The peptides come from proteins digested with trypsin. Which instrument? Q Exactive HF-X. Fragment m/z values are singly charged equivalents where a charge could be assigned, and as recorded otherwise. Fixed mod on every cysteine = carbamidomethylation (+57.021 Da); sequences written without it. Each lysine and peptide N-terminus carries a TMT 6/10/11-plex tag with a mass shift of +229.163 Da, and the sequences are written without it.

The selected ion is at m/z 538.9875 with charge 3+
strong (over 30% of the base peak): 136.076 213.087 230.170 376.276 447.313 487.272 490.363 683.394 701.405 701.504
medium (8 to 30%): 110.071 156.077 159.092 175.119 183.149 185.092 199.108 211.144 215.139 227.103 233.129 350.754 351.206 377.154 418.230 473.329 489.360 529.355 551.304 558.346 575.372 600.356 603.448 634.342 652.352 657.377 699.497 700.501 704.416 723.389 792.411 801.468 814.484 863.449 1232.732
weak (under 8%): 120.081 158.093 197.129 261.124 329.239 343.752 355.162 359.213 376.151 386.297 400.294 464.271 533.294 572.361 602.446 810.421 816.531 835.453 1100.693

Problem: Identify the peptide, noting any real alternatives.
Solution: {"EQITLPEQAK": "99%"}

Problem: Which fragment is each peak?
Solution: cleaved tag (230.170) | internal PEQ (355.162) | b1 (359.213) | y1 (376.276) | y2 (447.313) | b2 (487.272) | y3-NH3 (558.346) | a3 (572.361) | y3 (575.372) | b3 (600.356) | b4-H2O (683.394) | b4 (701.405) | y4 (704.416) | y5 (801.468) | b5 (814.484)

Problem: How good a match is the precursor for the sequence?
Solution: The calculated m/z is 538.9871, so the error is +0.8 ppm.